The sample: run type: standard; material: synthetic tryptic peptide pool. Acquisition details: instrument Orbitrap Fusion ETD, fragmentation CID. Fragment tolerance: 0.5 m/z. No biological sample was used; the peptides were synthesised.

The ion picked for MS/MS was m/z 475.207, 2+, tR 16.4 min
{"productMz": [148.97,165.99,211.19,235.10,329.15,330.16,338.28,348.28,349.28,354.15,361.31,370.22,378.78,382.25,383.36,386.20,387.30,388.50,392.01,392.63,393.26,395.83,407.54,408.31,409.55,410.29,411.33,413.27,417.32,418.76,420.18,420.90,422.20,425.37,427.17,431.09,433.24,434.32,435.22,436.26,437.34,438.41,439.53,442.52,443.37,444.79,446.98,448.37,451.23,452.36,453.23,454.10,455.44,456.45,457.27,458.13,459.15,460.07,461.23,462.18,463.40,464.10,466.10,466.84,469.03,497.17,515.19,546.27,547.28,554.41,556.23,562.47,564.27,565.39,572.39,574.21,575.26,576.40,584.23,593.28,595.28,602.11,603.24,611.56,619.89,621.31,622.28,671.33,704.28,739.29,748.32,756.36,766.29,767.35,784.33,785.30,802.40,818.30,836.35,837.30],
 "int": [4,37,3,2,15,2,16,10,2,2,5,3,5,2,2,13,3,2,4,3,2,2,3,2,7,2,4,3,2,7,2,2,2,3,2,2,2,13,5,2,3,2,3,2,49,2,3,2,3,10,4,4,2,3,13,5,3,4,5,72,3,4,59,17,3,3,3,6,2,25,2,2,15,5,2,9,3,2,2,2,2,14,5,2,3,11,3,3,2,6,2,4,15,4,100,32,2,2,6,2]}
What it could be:
* LPHSEGYM(+15.99), 99%
Molecular formula: C41H60N10O14S
Theoretical neutral mass: 948.4011 Da
Intensity explained: 47%
Neutral mass: 948.399 Da
Residues whose order the peaks leave open: none
Fragment matches: b7 at 784.33, precursor-H2O++ at 466.10, y1 at 165.99, b7 iso1 at 785.30, y2 at 329.15, b7-H2O at 766.29, b5 at 564.27, y5 at 602.11, y3 at 386.20, b6 at 621.31, b3 at 348.28, y6 at 739.29, y7 at 836.35, b5-H2O at 546.27, b5 iso1 at 565.39, b7-H2O iso1 at 767.35, y4 at 515.19, y4-H2O at 497.17, y3 iso1 at 387.30, b2 at 211.19, b6 iso1 at 622.28, y7-H2O at 818.30, y7 iso1 at 837.30, b5-H2O iso1 at 547.28